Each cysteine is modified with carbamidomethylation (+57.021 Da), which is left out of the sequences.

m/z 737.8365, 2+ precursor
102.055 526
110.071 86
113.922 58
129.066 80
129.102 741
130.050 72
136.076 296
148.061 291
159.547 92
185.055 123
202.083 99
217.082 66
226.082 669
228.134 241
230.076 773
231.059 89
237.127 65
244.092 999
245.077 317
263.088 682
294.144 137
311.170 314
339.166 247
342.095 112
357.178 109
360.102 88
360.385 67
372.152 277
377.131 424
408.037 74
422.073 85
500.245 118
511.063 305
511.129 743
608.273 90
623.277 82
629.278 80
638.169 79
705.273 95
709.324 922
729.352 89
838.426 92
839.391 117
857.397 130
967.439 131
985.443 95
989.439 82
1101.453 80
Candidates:
- ENIEKNEQINDE, probability 0.99
Mods: none
Monoisotopic mass: 1473.6583 Da
Precursor mass error: +0.1 ppm
Intensity explained: 56%
Backbone bonds with an ion: 8 of 11
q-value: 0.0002
From protein: Secretogranin-2 (SCG2, P13521)
Order not fixed by the main ion series: E1-N2, K5-E7
Fragment assignments: {"102.055": "a1", "130.050": "y1-H2O", "148.061": "y1", "202.083": "int(ND-CO)", "226.082": "b2-H2O", "228.134": "int(NI)", "230.076": "int(ND)", "244.092": "b2", "245.077": "y2-H2O", "263.088": "y2", "339.166": "b3-H2O", "357.178": "b3", "360.102": "y3-NH3", "372.152": "int(NEQ)", "377.131": "y3", "500.245": "int(KNEQ)", "839.391": "b7-H2O", "857.397": "b7", "967.439": "b8-H2O", "985.443": "b8", "989.439": "y8", "1101.453": "y9-NH3"}

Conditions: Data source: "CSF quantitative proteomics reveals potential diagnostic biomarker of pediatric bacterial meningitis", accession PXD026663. The sample comes from Homo sapiens. Proteolytic enzyme: trypsin. Data were collected on Q Exactive. Charge deconvolution was applied to those fragments whose charge was readable.